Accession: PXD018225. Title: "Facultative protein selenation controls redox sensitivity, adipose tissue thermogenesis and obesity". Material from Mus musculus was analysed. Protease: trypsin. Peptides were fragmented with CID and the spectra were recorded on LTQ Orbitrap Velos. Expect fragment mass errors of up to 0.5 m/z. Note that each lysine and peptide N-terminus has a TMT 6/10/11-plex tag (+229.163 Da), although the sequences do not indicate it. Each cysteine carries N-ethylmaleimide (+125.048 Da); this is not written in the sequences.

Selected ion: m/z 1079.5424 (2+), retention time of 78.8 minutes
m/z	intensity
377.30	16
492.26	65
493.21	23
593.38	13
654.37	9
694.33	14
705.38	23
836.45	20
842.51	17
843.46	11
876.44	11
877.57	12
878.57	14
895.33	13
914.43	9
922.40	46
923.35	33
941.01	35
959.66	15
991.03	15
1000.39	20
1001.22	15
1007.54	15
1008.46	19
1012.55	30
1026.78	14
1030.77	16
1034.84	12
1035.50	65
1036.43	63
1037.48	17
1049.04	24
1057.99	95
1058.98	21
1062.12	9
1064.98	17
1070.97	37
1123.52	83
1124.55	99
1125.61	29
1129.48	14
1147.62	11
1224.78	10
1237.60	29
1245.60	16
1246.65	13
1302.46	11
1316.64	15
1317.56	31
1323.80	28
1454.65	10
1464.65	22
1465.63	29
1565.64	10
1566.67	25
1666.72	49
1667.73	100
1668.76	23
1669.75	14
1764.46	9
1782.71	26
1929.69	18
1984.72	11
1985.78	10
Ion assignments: y5 (654.37), y7 +ST (842.51), y10 +PLA (1123.52), y12 +CL (1464.65), y13 +T (1565.64), y14 +T (1666.72), b1 +F (377.30), b2 +D (492.26), b3 +T (593.38), b4 +T (694.33), b5 +C (922.40), b6 +L (1035.50), b8 +PL (1245.60), b9 +A (1316.64), y8-H2O (895.33), y9-H2O (1008.46), a6 (1007.54), precursor-H2O++ (1070.97), b2 isotope (493.21), y7 isotope (843.46), b5 isotope (923.35), b8 isotope (1246.65)
Proposed sequence: FDTTCLPLASTTQYSR (99%)
Mods: only the fixed ones | Mass error: +4.0 ppm | Cleavages seen: 9 of 15 | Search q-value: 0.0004 | Protein: Dysferlin (Dysf, Q9ESD7) | Organism: Mus musculus | Observed mass: 2157.070 Da